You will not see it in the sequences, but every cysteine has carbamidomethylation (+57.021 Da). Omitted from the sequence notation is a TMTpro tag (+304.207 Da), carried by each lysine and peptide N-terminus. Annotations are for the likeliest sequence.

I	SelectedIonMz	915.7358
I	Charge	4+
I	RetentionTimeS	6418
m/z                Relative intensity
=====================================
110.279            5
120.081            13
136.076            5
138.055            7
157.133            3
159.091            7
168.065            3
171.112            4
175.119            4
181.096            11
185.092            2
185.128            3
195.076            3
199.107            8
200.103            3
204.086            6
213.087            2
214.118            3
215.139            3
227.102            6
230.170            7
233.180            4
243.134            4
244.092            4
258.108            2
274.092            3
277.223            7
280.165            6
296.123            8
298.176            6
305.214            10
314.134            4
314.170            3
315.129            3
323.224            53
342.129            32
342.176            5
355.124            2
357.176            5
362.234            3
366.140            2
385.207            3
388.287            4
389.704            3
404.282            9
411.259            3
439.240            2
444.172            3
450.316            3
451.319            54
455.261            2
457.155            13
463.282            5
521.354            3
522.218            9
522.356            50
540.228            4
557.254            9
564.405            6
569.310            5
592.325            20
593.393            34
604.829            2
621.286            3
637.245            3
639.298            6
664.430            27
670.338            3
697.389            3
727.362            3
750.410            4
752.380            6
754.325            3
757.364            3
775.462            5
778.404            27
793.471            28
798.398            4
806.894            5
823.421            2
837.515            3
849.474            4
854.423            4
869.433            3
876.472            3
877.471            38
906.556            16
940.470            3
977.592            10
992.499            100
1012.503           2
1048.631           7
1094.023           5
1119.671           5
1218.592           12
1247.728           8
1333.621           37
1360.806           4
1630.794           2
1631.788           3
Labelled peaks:
- y1 +K, 451.319
- y2 +A, 522.356
- y3 +A, 593.393
- y4 +A, 664.430
- y5 +E, 793.471
- y6 +I, 906.556
- y7 +A, 977.592
- y8 +A, 1048.631
- y9 +A, 1119.671
- y11 +GA, 1247.728
- y12 +L, 1360.806
- b1 +G, 362.234
- b2 +T, 463.282
- b3 +E, 592.325
- b4 +W, 778.404
- b5 +V, 877.471
- b6 +D, 992.499
- b8 +PE, 1218.592
- b9 +D, 1333.621
- b12 +PTV, 1630.794
- y5-H2O, 775.462
- a4, 750.410
- a5, 849.474
- internal IA-CO, 157.133
- internal LG, 171.112
- internal PT-H2O, 181.096
- internal DP-CO, 185.092
- internal IA, 185.128
- internal PT, 199.107
- internal GAA, 200.103
- internal DP, 213.087
- internal AAA, 214.118
- internal EL-CO, 215.139
- internal PE, 227.102
- internal EL, 243.134
- internal EN, 244.092
- internal PTV-H2O, 280.165
- internal DPT-H2O, 296.123
- internal PTV, 298.176
- internal DPT, 314.134
- internal IAE, 314.170
- internal AEN, 315.129
- internal DPE, 342.129
- internal NEL, 357.176
- internal AAIE, 385.207
- internal PTVI, 411.259
- internal AENE, 444.172
- internal DPED, 457.155
- internal PEDPT, 540.228
- internal PEDPTV, 639.298
- imm(W), 159.091
- whole tag, 305.214
- b12 iso1, 1631.788
Best hit: GTEWVDPEDPTVIAENELLGAAAAIEAAAK [0.99]
Molecular formula: C150[13C]14H261N35[15N]4O54; Error: -2.4 ppm; Cleavages seen: 20 of 29; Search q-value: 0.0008

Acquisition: Sample origin: Homo sapiens. The protease used was trypsin. The fragmentation method was HCD, and the measurements were made on Orbitrap Exploris 480.